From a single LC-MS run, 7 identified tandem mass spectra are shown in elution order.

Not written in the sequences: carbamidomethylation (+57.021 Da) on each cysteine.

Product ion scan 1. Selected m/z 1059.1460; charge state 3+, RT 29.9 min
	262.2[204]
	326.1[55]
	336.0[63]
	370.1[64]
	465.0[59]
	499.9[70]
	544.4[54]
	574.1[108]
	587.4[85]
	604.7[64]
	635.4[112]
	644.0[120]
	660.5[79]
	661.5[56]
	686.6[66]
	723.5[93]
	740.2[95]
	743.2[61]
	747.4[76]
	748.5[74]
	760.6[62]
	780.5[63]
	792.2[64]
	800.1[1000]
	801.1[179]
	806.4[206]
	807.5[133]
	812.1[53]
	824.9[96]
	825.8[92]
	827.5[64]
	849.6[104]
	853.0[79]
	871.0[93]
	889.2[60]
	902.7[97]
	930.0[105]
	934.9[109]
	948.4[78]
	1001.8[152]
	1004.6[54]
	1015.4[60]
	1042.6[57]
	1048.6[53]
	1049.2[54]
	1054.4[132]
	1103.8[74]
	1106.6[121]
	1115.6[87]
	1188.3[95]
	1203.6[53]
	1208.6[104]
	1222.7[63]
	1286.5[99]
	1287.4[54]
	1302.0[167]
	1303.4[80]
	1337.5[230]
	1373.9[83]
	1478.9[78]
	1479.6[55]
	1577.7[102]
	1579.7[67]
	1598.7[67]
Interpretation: GDAMKAGEMGGGSGNTGVPGASPAAEGNKNQDSR (0.90)
Calculated monoisotopic mass: 3174.4055 Da; Mass error: +3.4 ppm; Explained intensity: 49%; Cleavages seen: 11 of 33
Peak assignments: y2 at 262.2, b6 at 574.1, y12 2+ at 644.0, b17 2+ at 740.2, y6 at 747.4, b18-H2O 2+ at 780.5, y16 2+ at 800.1, y26 3+ at 806.4, y17 2+ at 849.6, b10 at 948.4, y32 3+ at 1001.8, y22-H2O 2+ at 1048.6, y26 2+ at 1208.6, y12 at 1286.5, y12 M+1 at 1287.4, y28 2+ at 1302.0, b15-NH3 at 1303.4, y29 2+ at 1337.5, y13 at 1373.9, b18 at 1577.7, y16 at 1598.7

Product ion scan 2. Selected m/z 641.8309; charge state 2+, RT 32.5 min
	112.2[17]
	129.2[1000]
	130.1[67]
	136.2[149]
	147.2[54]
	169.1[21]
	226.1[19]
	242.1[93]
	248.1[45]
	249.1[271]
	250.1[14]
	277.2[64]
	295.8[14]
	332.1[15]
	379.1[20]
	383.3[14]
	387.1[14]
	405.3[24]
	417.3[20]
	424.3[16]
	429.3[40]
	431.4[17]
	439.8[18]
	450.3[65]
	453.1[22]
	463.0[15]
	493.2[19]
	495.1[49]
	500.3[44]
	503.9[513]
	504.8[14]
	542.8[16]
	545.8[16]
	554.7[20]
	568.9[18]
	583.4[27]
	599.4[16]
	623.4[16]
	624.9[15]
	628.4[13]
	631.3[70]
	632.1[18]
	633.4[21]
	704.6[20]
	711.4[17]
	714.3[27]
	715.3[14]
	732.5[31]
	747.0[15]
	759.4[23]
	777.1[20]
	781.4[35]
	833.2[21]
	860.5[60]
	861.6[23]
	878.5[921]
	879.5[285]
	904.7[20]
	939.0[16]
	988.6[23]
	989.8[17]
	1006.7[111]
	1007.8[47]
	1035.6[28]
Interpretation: YLKPAMEAMTK (0.99)
Calculated monoisotopic mass: 1281.6461 Da; Mass error: +0.9 ppm; Explained intensity: 76%; Cleavages seen: 8 of 10
Peak assignments: y1-H2O at 129.2, y1 at 147.2, y2 at 248.1, a2 at 249.1, b2 at 277.2, y3 at 379.1, b3 at 405.3, y4 at 450.3, y9 2+ at 503.9, b6 at 704.6, y7 at 781.4, y8-H2O at 860.5, y8-H2O M+1 at 861.6, y8 at 878.5, y8 M+1 at 879.5, b8 at 904.7, y9-H2O at 988.6, y9-H2O M+1 at 989.8, y9 at 1006.7, y9 M+1 at 1007.8, b9 at 1035.6

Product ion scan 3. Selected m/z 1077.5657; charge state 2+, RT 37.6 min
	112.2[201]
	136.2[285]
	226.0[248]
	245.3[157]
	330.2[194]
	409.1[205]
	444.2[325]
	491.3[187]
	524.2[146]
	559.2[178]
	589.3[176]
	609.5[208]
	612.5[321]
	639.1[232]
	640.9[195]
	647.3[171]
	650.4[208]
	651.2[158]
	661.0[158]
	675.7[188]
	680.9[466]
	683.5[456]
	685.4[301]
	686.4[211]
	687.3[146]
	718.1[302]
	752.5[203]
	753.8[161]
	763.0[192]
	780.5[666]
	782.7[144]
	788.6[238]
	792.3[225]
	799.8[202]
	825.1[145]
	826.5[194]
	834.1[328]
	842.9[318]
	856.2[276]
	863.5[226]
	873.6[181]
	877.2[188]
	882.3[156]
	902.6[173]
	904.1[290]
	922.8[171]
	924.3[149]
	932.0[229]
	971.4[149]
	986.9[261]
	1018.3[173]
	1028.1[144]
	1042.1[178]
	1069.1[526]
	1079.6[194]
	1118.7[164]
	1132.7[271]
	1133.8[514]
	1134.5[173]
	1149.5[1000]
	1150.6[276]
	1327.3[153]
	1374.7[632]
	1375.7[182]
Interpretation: RIEAAAPAPEPAAEPAPAPEAK (0.90)
Calculated monoisotopic mass: 2153.1117 Da; Mass error: +2.4 ppm; Explained intensity: 23%; Cleavages seen: 4 of 21
Peak assignments: y3-NH3 at 330.2, y4 at 444.2, b5-NH3 at 524.2, y6 or b6 at 612.5, y7 at 683.5, a8 at 752.5, y8 or b8 at 780.5, y18 2+ at 842.9, b18 2+ at 856.2, y14 at 1374.7, y14 M+1 at 1375.7

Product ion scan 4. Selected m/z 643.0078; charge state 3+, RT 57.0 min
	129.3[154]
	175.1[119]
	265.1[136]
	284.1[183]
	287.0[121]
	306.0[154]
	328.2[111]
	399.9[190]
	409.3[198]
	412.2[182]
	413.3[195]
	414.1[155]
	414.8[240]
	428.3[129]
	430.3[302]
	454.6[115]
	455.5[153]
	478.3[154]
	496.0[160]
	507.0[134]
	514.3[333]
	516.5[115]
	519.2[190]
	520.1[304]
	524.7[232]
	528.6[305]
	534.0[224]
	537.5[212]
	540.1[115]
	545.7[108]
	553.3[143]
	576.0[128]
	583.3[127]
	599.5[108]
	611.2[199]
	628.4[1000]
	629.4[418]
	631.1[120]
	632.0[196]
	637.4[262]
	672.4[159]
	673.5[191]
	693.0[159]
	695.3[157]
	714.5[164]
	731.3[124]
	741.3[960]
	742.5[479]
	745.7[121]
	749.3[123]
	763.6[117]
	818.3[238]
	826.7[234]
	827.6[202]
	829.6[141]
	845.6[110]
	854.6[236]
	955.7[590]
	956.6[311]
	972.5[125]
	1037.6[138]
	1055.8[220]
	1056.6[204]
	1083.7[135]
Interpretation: EYHLSTIQTILNTHTR (0.99)
Calculated monoisotopic mass: 1925.9959 Da; Mass error: +2.9 ppm; Explained intensity: 49%; Cleavages seen: 12 of 15
Peak assignments: y1 at 175.1, b3-H2O at 412.2, y3 at 413.3, b3 at 430.3, y4 at 514.3, b9-H2O 2+ at 528.6, b9 2+ at 537.5, y5 at 628.4, y5 M+1 at 629.4, parent-H2O 3+ at 637.4, y12 2+ at 693.0, y6 at 741.3, y6 M+1 at 742.5, y14 2+ at 818.3, b14 2+ at 826.7, y7 at 854.6, y8 at 955.7, y8 M+1 at 956.6, b8 at 972.5, y9 at 1083.7

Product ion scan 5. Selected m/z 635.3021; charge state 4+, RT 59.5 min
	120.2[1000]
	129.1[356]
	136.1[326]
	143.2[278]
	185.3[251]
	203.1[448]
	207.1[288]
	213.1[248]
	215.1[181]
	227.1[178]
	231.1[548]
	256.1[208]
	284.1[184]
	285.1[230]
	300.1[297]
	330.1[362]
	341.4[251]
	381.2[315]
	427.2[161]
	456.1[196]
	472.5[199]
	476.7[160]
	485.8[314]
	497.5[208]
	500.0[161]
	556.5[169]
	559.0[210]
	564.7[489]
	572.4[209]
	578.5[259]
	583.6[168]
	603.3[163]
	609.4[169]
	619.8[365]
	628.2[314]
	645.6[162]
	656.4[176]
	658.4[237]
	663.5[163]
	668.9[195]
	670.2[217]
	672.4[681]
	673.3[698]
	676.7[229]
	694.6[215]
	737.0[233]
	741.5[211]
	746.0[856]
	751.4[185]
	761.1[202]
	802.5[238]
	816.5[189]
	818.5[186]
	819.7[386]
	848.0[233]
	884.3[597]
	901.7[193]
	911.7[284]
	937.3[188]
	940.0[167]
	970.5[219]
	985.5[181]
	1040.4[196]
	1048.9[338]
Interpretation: TEVLEAEEFFSEGQKGSSAMPHK (0.99)
Calculated monoisotopic mass: 2537.1744 Da; Mass error: +1.9 ppm; Explained intensity: 40%; Cleavages seen: 12 of 22
Peak assignments: Imm-F at 120.2, y1-H2O at 129.1, a2 at 203.1, b2-H2O at 213.1, b2 at 231.1, y2 at 284.1, b3 at 330.1, y3 at 381.2, y11 2+ at 564.7, b5 at 572.4, y6 at 670.2, y13 2+ at 672.4, y14 2+ at 746.0, y15 2+ at 819.7, y16 2+ at 884.3, y19 2+ at 1048.9

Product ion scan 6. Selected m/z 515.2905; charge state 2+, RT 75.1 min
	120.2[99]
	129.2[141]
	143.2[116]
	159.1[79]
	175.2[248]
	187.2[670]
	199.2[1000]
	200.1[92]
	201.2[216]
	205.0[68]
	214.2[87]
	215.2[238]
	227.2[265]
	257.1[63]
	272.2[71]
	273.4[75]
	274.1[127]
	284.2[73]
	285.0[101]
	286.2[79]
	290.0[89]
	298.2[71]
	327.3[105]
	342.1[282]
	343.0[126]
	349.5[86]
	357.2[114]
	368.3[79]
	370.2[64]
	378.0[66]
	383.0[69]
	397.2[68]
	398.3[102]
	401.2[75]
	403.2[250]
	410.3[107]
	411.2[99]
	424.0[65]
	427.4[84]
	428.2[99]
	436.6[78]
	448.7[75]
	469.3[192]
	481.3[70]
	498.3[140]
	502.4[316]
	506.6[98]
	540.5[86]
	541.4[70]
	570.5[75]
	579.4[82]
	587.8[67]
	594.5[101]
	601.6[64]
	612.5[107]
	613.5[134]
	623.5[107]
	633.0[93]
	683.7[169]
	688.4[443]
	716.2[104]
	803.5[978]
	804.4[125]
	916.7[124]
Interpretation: LLDWVIDR (0.99)
Calculated monoisotopic mass: 1028.5655 Da; Mass error: +0.9 ppm; Explained intensity: 39%; Cleavages seen: 6 of 7
Peak assignments: Imm-W at 159.1, y1 at 175.2, a2 at 199.2, b2 at 227.2, y2-H2O at 272.2, y3 at 403.2, y4 at 502.4, y5 at 688.4, y6 at 803.5, y6 M+1 at 804.4, y7 at 916.7

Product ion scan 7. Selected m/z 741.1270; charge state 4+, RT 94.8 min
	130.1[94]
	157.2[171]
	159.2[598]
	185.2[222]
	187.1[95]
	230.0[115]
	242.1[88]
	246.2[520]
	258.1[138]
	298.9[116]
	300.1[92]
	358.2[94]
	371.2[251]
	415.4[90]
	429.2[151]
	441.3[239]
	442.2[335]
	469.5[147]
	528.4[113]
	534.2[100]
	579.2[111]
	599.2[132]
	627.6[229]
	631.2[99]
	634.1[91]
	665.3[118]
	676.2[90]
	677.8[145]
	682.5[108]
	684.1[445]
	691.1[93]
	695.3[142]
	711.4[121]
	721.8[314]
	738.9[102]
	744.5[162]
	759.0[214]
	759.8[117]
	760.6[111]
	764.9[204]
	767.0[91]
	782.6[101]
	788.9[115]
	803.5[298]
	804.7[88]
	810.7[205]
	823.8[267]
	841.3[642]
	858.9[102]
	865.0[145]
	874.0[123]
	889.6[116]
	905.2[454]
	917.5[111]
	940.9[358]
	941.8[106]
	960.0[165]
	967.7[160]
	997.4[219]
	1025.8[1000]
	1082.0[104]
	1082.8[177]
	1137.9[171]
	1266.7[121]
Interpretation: ALWALDELGLAYEHIEAGGAHGIVNDAR (0.99)
Calculated monoisotopic mass: 2960.4781 Da; Mass error: +0.3 ppm; Explained intensity: 54%; Cleavages seen: 15 of 27
Peak assignments: a2 or y1-H2O at 157.2, Imm-W at 159.2, b2 at 185.2, y2 at 246.2, b3 at 371.2, y8 2+ at 441.3, b4 at 442.2, y18 3+ at 627.6, y13 2+ at 634.1, y19 3+ at 665.3, y20 3+ at 684.1, y21 3+ at 721.8, y7 at 744.5, y22 3+ at 764.9, y23 3+ at 803.5, y16 2+ at 823.8, y17 2+ at 905.2, y18 2+ at 940.9, y19 2+ at 997.4, y20 2+ at 1025.8, y21 2+ at 1082.0, y13 at 1266.7

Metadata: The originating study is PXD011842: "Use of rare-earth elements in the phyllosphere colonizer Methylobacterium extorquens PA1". Sample organism: Methylorubrum extorquens PA1. Cells lysed in 8 M urea by sonication, reduced with TCEP, alkylated with iodoacetamide, trypsin-digested, C18-desalted; nanoLC on a 50 cm EASY-Spray C18 column, Orbitrap Fusion DDA top-speed with HCD and ion-trap MS2. Recorded for this sample: strain: PA1; material: bacterial cells. The proteins were cleaved with trypsin. Tandem mass spectra were obtained on Orbitrap Fusion by means of HCD fragmentation. MS2 resolution: low (0.5 m/z tolerance).